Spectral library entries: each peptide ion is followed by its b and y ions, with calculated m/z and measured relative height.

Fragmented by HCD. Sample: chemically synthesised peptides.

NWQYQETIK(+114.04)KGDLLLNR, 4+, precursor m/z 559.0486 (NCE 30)
175.119 12% "y1" / 201.627 4% "y3++" / 258.169 7% "y4++" / 289.162 28% "y2" / 301.130 30% "b2"
402.246 100% "y3" / 428.598 4% "y10+++" / 429.188 27% "b3" / 462.281 4% "y11+++" / 464.782 18% "y8++"
515.330 44% "y4" / 585.851 82% "y9++" / 592.251 14% "b4" / 602.335 19% "y14+++" / 628.414 28% "y5"
642.393 58% "y10++" / 645.022 7% "y15+++" / 692.917 74% "y11++" / 707.048 4% "y16+++" / 743.441 22% "y6"
757.438 76% "y12++" / 800.462 48% "y7" / 821.468 23% "y13++" / 902.999 25% "y14++" / 928.557 29% "y8"

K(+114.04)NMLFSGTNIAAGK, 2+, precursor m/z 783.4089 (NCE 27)
147.113 14% "y1" / 204.134 25% "y2" / 275.171 22% "y3" / 346.208 33% "y4" / 357.188 17% "b2"
459.293 7% "y5" / 488.229 28% "b3" / 573.336 10% "y6" / 601.313 37% "b4" / 731.405 33% "y8"
748.381 22% "b5" / 818.437 62% "y9" / 835.413 7% "b6" / 965.505 100% "y10" / 1078.589 51% "y11"
1209.630 54% "y12" / 1323.673 15% "y13" / 1362.683 8% "b12"

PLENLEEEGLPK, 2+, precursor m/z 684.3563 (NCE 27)
147.113 5% "y1" / 211.144 55% "b2" / 244.166 100% "y2" / 340.187 32% "b3" / 357.250 4% "y3"
414.271 14% "y4" / 454.230 16% "b4" / 543.314 10% "y5" / 567.314 14% "b5" / 579.288 1% "y10++"
635.830 3% "y11++" / 672.356 15% "y6" / 696.356 7% "b6" / 801.399 30% "y7" / 825.399 4% "b7"
914.483 12% "y8" / 954.441 3% "b8" / 1011.463 10% "b9" / 1028.526 24% "y9" / 1124.547 10% "b10"
1157.568 46% "y10" / 1270.652 14% "y11"

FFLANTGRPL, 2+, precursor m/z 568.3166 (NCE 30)
132.102 6% "y1" / 229.155 13% "y2" / 295.144 91% "b2" / 329.188 2% "y6++" / 385.256 2% "y3"
408.228 22% "b3" / 421.248 3% "y8++" / 442.277 21% "y4" / 479.265 3% "b4" / 543.325 20% "y5"
657.368 63% "y6" / 728.405 100% "y7" / 841.489 97% "y8" / 907.478 6% "b8" / 988.557 8% "y9"

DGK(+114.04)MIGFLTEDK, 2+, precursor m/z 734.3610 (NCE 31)
147.113 9% "y1" / 262.140 15% "y2" / 391.182 10% "y3" / 415.194 60% "b3" / 492.230 28% "y4"
546.234 30% "b4" / 605.314 18% "y5" / 648.337 15% "y10++" / 659.318 21% "b5" / 676.848 10% "y11++"
716.340 5% "b6" / 752.383 13% "y6" / 809.404 100% "y7" / 863.408 5% "b7" / 922.488 68% "y8"
976.492 4% "b8" / 1053.529 77% "y9" / 1077.540 2% "b9" / 1206.582 2% "b10"

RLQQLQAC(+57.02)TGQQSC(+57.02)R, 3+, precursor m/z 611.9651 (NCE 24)
175.119 17% "y1" / 263.658 25% "b4++" / 320.200 39% "b5++" / 335.150 11% "y2" / 339.653 7% "y5++"
368.164 5% "y6++" / 384.230 42% "b6++" / 398.251 18% "b3" / 418.688 28% "y7++" / 419.748 68% "b7++"
422.182 50% "y3" / 498.703 33% "y8++" / 499.764 20% "b8++" / 526.310 67% "b4" / 534.221 22% "y9++"
550.240 58% "y4" / 550.287 11% "b9++" / 598.251 9% "y10++" / 639.394 58% "b5" / 642.828 5% "b11++"
678.299 28% "y5" / 706.857 12% "b12++" / 735.320 100% "y6" / 750.373 7% "b13++" / 767.452 55% "b6"
836.368 79% "y7" / 838.489 58% "b7" / 996.399 49% "y8" / 998.520 25% "b8" / 1067.436 61% "y9"
1099.568 8% "b9" / 1195.494 11% "y10" / 1284.648 7% "b11" / 1677.780 4% "y14"

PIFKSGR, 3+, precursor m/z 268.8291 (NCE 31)
175.119 40% "y1" / 211.144 22% "b2" / 232.140 33% "y2" / 319.172 100% "y3" / 447.267 62% "y4"
594.336 33% "y5"

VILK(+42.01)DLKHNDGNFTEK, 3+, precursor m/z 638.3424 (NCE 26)
147.113 3% "y1" / 213.160 17% "b2" / 531.236 3% "y9++" / 595.283 2% "y10++" / 609.846 2% "b10++"
638.356 100% "b11++" / 651.826 3% "y11++" / 695.336 5% "y6" / 709.339 10% "y12++" / 794.392 21% "y13++"
810.363 2% "y7" / 850.934 66% "y14++" / 883.957 2% "b15++" / 907.476 7% "y15++" / 924.406 3% "y8"
1061.465 4% "y9"

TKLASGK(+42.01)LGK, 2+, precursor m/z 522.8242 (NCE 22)
147.113 2% "y1" / 204.134 5% "y2" / 230.150 56% "b2" / 317.218 3% "y3" / 343.234 18% "b3"
414.271 10% "b4" / 472.300 10% "y9++" / 501.303 5% "b5" / 544.345 7% "y5" / 631.377 19% "y6"
702.414 43% "y7" / 728.430 2% "b7" / 815.499 100% "y8" / 841.514 6% "b8" / 898.536 3% "b9"